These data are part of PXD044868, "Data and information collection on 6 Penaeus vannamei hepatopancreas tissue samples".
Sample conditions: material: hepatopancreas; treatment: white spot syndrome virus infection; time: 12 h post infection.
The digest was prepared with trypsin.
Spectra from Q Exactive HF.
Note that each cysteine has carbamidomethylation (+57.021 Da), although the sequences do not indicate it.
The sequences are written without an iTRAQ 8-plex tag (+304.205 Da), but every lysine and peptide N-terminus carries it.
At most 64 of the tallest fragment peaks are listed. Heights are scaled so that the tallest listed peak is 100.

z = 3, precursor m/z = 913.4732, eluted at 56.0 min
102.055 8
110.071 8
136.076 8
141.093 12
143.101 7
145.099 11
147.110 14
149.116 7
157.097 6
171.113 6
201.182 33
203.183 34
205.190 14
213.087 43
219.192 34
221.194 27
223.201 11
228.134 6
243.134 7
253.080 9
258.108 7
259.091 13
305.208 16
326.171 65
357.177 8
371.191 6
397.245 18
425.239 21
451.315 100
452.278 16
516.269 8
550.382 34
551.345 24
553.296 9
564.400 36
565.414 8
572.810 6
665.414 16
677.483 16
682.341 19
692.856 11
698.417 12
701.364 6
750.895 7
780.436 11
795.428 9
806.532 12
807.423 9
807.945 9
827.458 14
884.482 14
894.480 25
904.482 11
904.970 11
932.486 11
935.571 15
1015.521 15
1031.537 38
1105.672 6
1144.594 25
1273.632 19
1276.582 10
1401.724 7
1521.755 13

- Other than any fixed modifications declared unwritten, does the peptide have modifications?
  None.

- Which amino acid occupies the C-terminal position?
  The residue is lysine (K).

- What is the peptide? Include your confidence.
  FVFEGMEESGSEGLEELLK [99%]

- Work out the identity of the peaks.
  451.315 (y1 +K) | 564.400 (y2 +L) | 677.483 (y3 +L) | 806.532 (y4 +E) | 935.571 (y5 +E) | 1105.672 (y7 +GL) | 452.278 (b1 +F) | 551.345 (b2 +V) | 698.417 (b3 +F) | 827.458 (b4 +E) | 884.482 (b5 +G) | 1015.521 (b6 +M) | 102.055 (imm. E)

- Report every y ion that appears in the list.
  y1, y2, y3, y4, y5 and y7.